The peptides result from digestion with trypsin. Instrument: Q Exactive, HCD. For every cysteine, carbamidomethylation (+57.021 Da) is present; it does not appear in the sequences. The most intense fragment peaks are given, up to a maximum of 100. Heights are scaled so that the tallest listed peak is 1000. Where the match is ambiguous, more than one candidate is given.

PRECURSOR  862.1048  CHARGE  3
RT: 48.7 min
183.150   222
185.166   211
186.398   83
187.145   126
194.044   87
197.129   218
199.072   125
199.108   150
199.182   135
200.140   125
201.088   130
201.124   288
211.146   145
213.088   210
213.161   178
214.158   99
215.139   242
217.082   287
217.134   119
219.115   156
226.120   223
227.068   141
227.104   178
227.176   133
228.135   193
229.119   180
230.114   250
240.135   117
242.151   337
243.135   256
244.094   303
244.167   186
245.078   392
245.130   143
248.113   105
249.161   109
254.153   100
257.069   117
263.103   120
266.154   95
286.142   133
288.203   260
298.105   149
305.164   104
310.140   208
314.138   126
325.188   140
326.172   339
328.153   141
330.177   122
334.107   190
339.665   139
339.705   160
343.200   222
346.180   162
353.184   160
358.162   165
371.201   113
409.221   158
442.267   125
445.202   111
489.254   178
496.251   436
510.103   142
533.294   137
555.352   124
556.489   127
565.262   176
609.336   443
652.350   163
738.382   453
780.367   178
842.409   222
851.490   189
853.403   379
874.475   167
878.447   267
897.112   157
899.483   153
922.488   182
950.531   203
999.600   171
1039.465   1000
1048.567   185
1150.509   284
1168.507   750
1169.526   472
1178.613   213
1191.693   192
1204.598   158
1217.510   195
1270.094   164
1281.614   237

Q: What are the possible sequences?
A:
1. VLTQIGTSIQDFIEGEDELSSFR, probability 0.99

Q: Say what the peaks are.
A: y9+ = 1039.465 | y10+ = 1168.507 | y6+ = 738.382 | y5+ = 609.336 | y4+ = 496.251 | y7+ = 853.403 | y10-H2O+ = 1150.509 | y11+ = 1281.614 | LTQ internal = 343.200 | a2+ = 185.166 | b2+ = 213.161 | DEL internal = 358.162 | y3+ = 409.221 | LTQ-H2O internal = 325.188 | b4+ = 442.267 | b5+ = 555.352 | y2-NH3+ = 305.164

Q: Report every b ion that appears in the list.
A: b2, b4 and b5.